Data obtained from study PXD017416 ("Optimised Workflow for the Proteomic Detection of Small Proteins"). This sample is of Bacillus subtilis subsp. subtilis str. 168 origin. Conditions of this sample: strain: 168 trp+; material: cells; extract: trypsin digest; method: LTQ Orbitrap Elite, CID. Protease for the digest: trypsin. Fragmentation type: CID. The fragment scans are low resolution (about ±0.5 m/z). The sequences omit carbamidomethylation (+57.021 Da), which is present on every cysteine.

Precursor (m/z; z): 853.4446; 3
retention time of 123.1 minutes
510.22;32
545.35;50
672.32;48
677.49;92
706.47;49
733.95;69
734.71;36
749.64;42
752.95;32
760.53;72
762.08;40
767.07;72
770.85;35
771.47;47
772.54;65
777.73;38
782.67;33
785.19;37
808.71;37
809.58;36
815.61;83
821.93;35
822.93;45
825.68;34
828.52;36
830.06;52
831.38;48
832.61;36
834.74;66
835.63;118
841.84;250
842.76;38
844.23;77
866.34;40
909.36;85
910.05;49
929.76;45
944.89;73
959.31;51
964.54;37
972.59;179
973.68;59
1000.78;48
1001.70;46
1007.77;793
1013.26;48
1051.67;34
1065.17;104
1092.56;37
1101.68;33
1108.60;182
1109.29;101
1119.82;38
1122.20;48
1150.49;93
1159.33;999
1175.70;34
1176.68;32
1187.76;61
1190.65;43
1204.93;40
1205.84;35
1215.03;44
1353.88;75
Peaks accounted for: 760.53 is y7, 972.59 is y9 +PN[+0.9840], 1353.88 is y12 +PHF, 677.49 is y12²⁺, 815.61 is y14²⁺ +YL, 909.36 is y16²⁺ +ST, 959.31 is y17²⁺ +V, 1007.77 is y18²⁺ +P, 1065.17 is y19²⁺ +D, 1108.60 is y20²⁺ +S, 1159.33 is y21²⁺ +T, 545.35 is b5, 828.52 is b8 +PVS, 1092.56 is b10 +TY, 1101.68 is y10-H2O, 1150.49 is b21²⁺ or y21-H2O²⁺, 973.68 is y9 iso1
Candidates:
#1 LQTSDPVSTYLPHFPN[+0.9840]GQTITLK, high, 95%
Calculated monoisotopic mass: 2557.3064 Da; Precursor mass error: +2.2 ppm; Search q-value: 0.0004; Protein's organism: Bacillus subtilis; Observed mass: 2557.312 Da